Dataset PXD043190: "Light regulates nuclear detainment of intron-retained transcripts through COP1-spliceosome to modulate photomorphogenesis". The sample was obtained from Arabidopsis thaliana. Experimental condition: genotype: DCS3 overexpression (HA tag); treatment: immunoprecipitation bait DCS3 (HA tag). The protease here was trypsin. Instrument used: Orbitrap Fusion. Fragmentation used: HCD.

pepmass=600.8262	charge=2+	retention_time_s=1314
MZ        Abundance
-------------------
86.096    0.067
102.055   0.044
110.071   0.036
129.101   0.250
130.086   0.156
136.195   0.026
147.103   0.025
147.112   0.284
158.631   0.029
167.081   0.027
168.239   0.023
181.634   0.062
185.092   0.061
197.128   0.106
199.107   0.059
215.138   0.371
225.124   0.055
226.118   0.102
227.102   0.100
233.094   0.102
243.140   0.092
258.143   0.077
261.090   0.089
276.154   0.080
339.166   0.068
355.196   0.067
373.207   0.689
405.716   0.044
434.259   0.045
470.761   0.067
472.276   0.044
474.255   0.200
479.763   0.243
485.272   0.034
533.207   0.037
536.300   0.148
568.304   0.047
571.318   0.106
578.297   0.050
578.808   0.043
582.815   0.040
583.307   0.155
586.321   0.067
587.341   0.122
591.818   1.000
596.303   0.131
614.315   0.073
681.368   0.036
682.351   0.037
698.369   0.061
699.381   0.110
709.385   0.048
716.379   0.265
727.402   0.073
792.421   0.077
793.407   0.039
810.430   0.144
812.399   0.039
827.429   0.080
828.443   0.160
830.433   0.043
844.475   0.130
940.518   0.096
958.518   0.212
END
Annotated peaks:
mz,ion
147.112,y1
276.154,y2
373.207,y3
474.255,y4
587.341,y5
716.379,y6
844.475,y7
958.518,y8
479.763,y8++
536.300,y9++
485.272,b4
614.315,b5
727.402,b6
828.443,b7
129.101,y1-H2O
130.086,y1-NH3
258.143,y2-H2O
355.196,y3-H2O
698.369,y6-H2O
940.518,y8-H2O
470.761,y8-H2O++
225.124,b2-H2O
339.166,b3-H2O
596.303,b5-H2O
709.385,b6-H2O
810.430,b7-H2O
405.716,b7-H2O++
102.055,a1
215.138,a2
586.321,a5
591.818,p-H2O++
199.107,internal TP
227.102,internal PE
472.276,internal KEIT
86.096,imm(L/I)
Peptide call: ELNKEITPEK, 99%
PTMs: none
Molecular formula: C52H89N13O19
Calculated mass: 1199.6398 Da
Precursor mass error: -1.6 ppm
Explained intensity: 76%
Bond coverage: 9 of 9
Neutral mass: 1199.638 Da